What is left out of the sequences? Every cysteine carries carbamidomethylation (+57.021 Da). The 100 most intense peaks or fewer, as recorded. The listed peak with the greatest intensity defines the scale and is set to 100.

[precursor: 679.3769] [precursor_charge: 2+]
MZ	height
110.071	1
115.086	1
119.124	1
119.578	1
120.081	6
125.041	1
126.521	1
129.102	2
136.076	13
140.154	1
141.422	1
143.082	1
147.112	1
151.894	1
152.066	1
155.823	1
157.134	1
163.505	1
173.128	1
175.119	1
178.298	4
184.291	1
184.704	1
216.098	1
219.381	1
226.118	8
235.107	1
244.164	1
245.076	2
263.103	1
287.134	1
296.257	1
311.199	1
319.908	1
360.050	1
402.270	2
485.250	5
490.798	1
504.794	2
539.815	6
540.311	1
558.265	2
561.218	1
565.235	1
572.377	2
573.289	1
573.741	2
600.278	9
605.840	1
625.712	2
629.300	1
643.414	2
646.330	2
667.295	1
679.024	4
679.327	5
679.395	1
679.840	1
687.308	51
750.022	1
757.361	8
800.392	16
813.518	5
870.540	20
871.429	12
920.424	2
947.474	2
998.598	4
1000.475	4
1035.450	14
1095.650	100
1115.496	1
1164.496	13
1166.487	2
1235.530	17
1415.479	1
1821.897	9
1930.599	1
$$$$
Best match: FDPQGGLAGIAAIK [almost certain]
Modifications: none
Chemical formula: C62H100N16O18
Precursor error: -0.7 ppm
From protein: HLA class II histocompatibility antigen, DO alpha chain (HLA-DOA, P06340)
Location: 80-93
Taxon: Homo sapiens
Fragment assignments: 147.112 (y1), 402.270 (y4), 572.377 (y6), 643.414 (y7), 813.518 (y9), 870.540 (y10), 998.598 (y11), 1095.650 (y12), 605.840 (y13^2+), 263.103 (b2), 129.102 (y1-H2O), 539.815 (y12-NH3^2+), 235.107 (a2), 115.086 (internal AA-CO), 143.082 (internal AA), 226.118 (internal PQ), 120.081 (imm(F))

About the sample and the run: organism=Homo sapiens. Sample conditions: strain: Jurkat T cells with Raji B cells; material: cell lysate; extract: Strep-Tactin affinity purification of PD-1 complexes. The proteins were cleaved with trypsin. Instrument used: Orbitrap Fusion Lumos. Multiply charged fragments may be listed at their singly charged m/z, since the data were charge-deconvoluted.